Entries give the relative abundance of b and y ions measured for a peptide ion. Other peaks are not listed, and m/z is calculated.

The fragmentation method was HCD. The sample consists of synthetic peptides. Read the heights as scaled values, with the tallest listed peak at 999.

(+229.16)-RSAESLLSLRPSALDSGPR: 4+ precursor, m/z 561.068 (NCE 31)
175.119 59 y1
337.195 176 b4 2+
380.711 59 b5 2+
416.225 940 y4
437.253 118 b6 2+
448.272 294 b10 3+
493.795 118 b7 2+
531.252 59 y5
537.311 176 b8 2+
609.349 999 b15 3+
628.341 235 y12 2+
657.367 118 b17 3+
684.883 176 y13 2+
741.425 59 y14 2+
784.941 118 y15 2+
899.458 235 y9

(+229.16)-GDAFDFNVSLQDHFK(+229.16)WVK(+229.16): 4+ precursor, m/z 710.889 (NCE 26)
709.421 333 y7 2+
735.351 666 b5
773.451 333 y8 2+
873.509 999 y10 2+

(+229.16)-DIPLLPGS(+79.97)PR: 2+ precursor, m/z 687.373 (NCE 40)
175.119 310 y1
272.172 839 y2
345.197 999 b1
458.281 559 b2
555.334 130 b3
593.244 20 y5
668.418 400 b4
781.502 280 b5
935.576 10 b7

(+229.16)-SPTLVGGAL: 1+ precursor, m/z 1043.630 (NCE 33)
317.202 599 b1
414.255 10 b2
416.250 40 y5
515.303 420 b3
529.334 10 y6
628.387 999 b4
727.455 889 b5
784.477 240 b6
841.498 230 b7
912.535 210 b8

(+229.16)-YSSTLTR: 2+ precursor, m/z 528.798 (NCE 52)
175.119 999 y1
276.167 110 y2
389.251 60 y3
393.234 330 b1
480.266 320 b2
490.298 40 y4
567.298 470 b3
577.330 30 y5
664.362 90 y6
668.345 230 b4

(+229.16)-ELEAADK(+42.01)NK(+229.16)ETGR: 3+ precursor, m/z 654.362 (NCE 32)
175.119 60 y1
232.140 20 y2
333.188 130 y3
359.213 100 b1
410.248 20 y5 2+
462.231 20 y4
467.269 30 y6 2+
472.297 50 b2
552.322 999 y7 2+
601.339 140 b3
609.836 40 y8 2+
645.354 40 y9 2+
672.377 80 b4
680.873 160 y10 2+
743.414 50 b5
745.394 60 y11 2+
750.427 60 b9 2+
801.936 90 y12 2+
814.948 130 b10 2+
858.441 280 b6
865.472 20 b11 2+
893.983 100 b12 2+
1103.637 10 y7